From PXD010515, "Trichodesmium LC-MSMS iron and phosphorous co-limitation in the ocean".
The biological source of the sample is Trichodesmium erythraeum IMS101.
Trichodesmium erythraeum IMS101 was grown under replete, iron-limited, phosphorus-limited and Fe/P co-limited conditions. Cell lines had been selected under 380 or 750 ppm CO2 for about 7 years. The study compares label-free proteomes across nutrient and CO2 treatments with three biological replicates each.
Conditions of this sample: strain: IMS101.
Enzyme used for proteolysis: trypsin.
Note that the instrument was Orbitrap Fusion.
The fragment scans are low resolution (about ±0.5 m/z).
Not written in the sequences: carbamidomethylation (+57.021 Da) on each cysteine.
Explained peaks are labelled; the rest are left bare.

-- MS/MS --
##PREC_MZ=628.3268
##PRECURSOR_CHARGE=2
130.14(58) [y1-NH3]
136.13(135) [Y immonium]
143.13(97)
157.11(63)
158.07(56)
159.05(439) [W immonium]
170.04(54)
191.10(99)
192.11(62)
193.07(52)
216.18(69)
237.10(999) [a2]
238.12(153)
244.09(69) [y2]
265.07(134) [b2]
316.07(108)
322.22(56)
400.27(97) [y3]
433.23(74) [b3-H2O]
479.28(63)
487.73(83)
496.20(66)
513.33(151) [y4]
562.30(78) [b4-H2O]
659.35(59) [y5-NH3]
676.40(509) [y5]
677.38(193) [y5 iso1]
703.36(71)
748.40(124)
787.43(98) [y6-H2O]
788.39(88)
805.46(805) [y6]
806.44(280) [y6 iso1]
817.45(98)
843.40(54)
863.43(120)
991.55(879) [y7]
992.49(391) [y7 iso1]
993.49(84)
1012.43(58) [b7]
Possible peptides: {"TYWEYLRPK": "very high"}
Modified residues: none
Chemical formula: C61H86N14O15
Calculated mass: 1254.6397 Da
Precursor mass error: -0.5 ppm
Backbone bonds with an ion: 6 of 8
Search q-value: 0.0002
Protein: Acetyl-coenzyme A synthetase (acsA, Q112I3)
Observed mass: 1254.639 Da